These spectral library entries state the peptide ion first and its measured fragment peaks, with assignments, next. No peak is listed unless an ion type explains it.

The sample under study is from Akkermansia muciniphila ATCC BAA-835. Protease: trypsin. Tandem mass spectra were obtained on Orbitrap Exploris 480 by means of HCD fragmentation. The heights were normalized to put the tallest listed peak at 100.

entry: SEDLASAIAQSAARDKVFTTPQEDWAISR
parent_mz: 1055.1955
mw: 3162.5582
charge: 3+
mz_values: [175.120,189.087,217.082,229.119,300.156,332.109,417.197,427.183,445.192,488.236,498.216,516.229,551.269,585.249,601.795,603.260,632.352,656.287,674.299,747.378,769.373,787.383,839.436,840.414,848.445,857.442,858.430,876.420,930.978,972.499,975.004,981.506,1004.490,1010.514,1023.028,1032.029,1046.049,1049.196,1089.552,1101.532,1145.075,1153.585,1180.595,1189.101,1202.576,1245.643,1266.626,1281.163,1303.624,1315.666,1324.680,1360.199,1416.738,1450.692,1474.252,1486.712,1549.769]
intensity_values: [6,10,16,6,6,85,17,5,29,10,14,26,23,25,5,12,38,29,22,9,9,15,6,9,10,41,14,9,18,6,5,5,5,10,7,12,11,18,22,100,8,27,8,85,23,54,9,43,28,7,92,60,6,26,11,5,7]
ion: ["y1","a2","b2","DL internal","DLA internal","b3","a4","b4-H2O","b4","a5","b5-H2O","b5","y9++","b6-H2O","y10++","b6","y5","b7-H2O","b7","y6","b8-H2O","b8","y14++","b9-H2O","b17-H2O++","b17++","b9","y7","b18++","b19-H2O++","y16++","b19++","y8","y17++","b20-H2O++","b20++","y18++","prec-H2O+++","y19++","y9","y20-NH3++","y20++","y21-NH3++","y21++","y10","y22++","b24++","y23++","y11","y24-H2O++","y24++","y25++","y26++","y12","y27++","b15","y13"]
Probability correct: 0.99

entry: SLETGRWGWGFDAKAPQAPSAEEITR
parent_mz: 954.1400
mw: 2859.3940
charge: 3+
mz_values: [101.071,120.081,173.129,175.119,200.138,201.123,226.119,297.155,330.166,368.193,389.252,391.164,451.732,518.292,591.294,599.807,635.327,644.335,647.341,696.821,699.371,718.369,723.342,732.338,734.892,787.383,796.383,805.410,822.900,830.409,831.906,844.421,880.438,887.432,902.459,935.952,944.463,948.125,971.474,973.496,979.977,1073.515,1101.551,1130.541,1163.558,1181.591,1198.607,1269.644,1277.623,1392.636,1463.670,1591.772,1634.817,1662.798]
intensity_values: [4,3,10,5,5,8,11,10,3,5,2,2,2,5,5,37,10,5,2,3,5,3,2,2,12,2,7,4,24,5,70,3,3,6,57,2,5,2,2,25,8,11,8,4,2,2,100,26,7,21,17,7,3,9]
ion: ["Imm-Q","Imm-F","a2","y1","AK internal","b2","PQ internal","APQ internal","b3","APQA internal","y3","GFDA internal","y8++","y4","y11-NH3++","y11++","y12++","b6","y5","b12++","y13++","y6","b13-H2O++","b13++","y14++","y7-H2O","b14++","y7","b15-H2O++","b7","b15++","y23+++","b16++","b8","y8","b17-NH3++","b17++","prec-H2O+++","b18-NH3++","y9","b18++","b9","y10","b10","b22-NH3++","y11-NH3","y11","y12","b11","b12","b13","b14","a15","b15"]
Probability correct: 0.99

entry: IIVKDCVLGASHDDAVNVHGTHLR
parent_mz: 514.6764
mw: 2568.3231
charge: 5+
mz_values: [110.071,175.119,199.180,227.175,242.150,343.197,360.698,446.207,490.912,508.301,519.918,562.609,583.330,600.301,609.821,667.326,672.379,706.009,720.391,735.868,748.703,771.448,843.413]
intensity_values: [32,12,43,18,27,10,30,13,21,13,18,100,47,51,15,29,20,29,30,12,16,24,15]
ion: ["Imm-H","y1","a2","b2","LGA internal","VKD internal","y6++","VKDC internal","y13+++","y4-H2O","y14+++","y16+++","y5","y17+++","y11++","y12++","b6","y20+++","y6","y13++","y21+++","b7","y16++"]
Probability correct: 0.90

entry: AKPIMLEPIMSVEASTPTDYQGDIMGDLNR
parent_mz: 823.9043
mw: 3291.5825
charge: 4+
mz_values: [101.071,102.055,104.053,136.076,171.113,175.119,181.097,183.149,199.108,200.139,201.123,211.144,229.118,289.163,292.130,296.124,301.114,314.134,316.151,342.185,353.170,374.174,387.189,402.246,415.180,440.751,455.269,464.175,477.197,517.274,541.318,551.260,557.271,574.294,584.310,597.325,605.257,646.858,654.402,657.327,688.308,705.335,720.386,755.905,756.400,783.447,789.352,790.415,797.863,818.420,839.376,840.939,848.388,933.446,990.468,993.588,1006.509,1101.507,1118.521,1124.620,1193.652,1211.649,1281.591,1292.705,1310.726,1396.617,1439.776,1510.796,1594.724,1698.867]
intensity_values: [8,5,15,30,4,9,4,9,6,13,6,7,6,4,5,8,5,21,4,9,4,3,3,21,4,5,4,4,8,11,5,4,3,97,12,13,14,7,8,6,4,100,9,5,5,24,7,4,35,30,5,5,8,15,67,21,4,6,15,12,12,13,8,3,6,6,4,6,7,4]
ion: ["Imm-Q","Imm-E","Imm-M","Imm-Y","TP-CO internal","y1","TP-H2O internal","PI-CO internal","TP internal","b2","VE-CO internal","PI internal","VE internal","y2","YQ internal","PTD-H2O internal","QGD internal","PTD internal","SVE internal","PIM internal","y6++","MLE internal","SVEA internal","y3","TPTD internal","b8++","PIML internal","DYQG internal","PTDY internal","y4","b5","y10-NH3++","y5-NH3","y5","PIMLE internal","b11-H2O++","PTDYQ internal","b12-H2O++","b6","PIMSVE internal","y6-NH3","y6","b13++","b14++","b14++ isotope","b7","y14-NH3++","b15-H2O++","y14++","y7","y15-H2O++","b16-H2O++","y15++","y8","y9","b9","b19++","y10-NH3","y10","b10","b11-H2O","b11","y11","b12-H2O","b12","y12","b13","b14","y14","b16"]
Probability correct: 0.99

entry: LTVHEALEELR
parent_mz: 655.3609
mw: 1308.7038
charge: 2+
mz_values: [102.055,110.071,175.119,197.128,215.139,288.205,498.760,548.293,598.820,659.375,713.384,730.411,859.451,996.512,1095.580]
intensity_values: [47,100,60,26,18,13,72,29,18,15,17,52,69,42,17]
ion: ["Imm-E","Imm-H","y1","b2-H2O","b2","y2","y8++","y9++","y10++","y5","y6-NH3","y6","y7","y8","y9"]
Probability correct: 0.99

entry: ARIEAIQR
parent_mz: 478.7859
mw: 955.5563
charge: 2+
mz_values: [101.071,112.087,158.093,175.119,211.120,228.143,286.148,303.178,399.236,416.261,434.754,443.272,470.273,487.297,513.316,541.308,616.344,626.398,654.392,729.425,782.450,868.501]
intensity_values: [18,7,15,100,42,10,15,6,7,5,21,7,44,32,34,37,44,20,50,70,37,8]
ion: ["Imm-Q","Imm-R-NH3","y1-NH3","y1","b2-NH3","b2","y2-NH3","y2","y3-NH3","y3","y7-NH3++","y7++","b4","y4","a5","b5","y5","a6","b6","y6","b7","y7-NH3"]
Probability correct: 0.99